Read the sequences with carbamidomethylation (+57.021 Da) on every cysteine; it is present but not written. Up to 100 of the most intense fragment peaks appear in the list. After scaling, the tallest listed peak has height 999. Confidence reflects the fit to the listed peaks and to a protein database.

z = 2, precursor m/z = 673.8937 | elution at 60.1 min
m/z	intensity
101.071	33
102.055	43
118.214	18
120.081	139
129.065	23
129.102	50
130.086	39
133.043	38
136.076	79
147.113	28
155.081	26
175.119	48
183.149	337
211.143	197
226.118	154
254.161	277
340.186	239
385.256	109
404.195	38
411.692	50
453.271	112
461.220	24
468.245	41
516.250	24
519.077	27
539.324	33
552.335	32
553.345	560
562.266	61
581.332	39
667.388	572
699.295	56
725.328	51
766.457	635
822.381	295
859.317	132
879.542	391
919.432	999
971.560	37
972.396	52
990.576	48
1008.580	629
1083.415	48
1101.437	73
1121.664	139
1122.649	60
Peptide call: GAPIELVNPAPLR (confidence 99%)
Modifications: none
Molecular formula: C61H103N17O17
Monoisotopic mass: 1345.7718 Da
Cleavages seen: 9 of 12
Cleavage: one end was not made by the enzyme
Peak identities:
a2: 101.071
E immonium: 102.055
b2: 129.065
y1: 175.119
internal PI-CO: 183.149
internal PI: 211.143
b3: 226.118
internal PIE: 340.186
y3: 385.256
internal PIEL: 453.271
b5: 468.245
y10-H2O(2+): 552.335
y5: 553.345
b6: 581.332
y6: 667.388
y7: 766.457
y8: 879.542
y9-H2O: 990.576
y9: 1008.580
y10: 1121.664

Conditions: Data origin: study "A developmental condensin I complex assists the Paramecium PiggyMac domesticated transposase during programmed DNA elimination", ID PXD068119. The biological source of the sample is Paramecium tetraurelia. The proteins were cleaved with trypsin. The spectra were recorded on timsTOF Pro 2.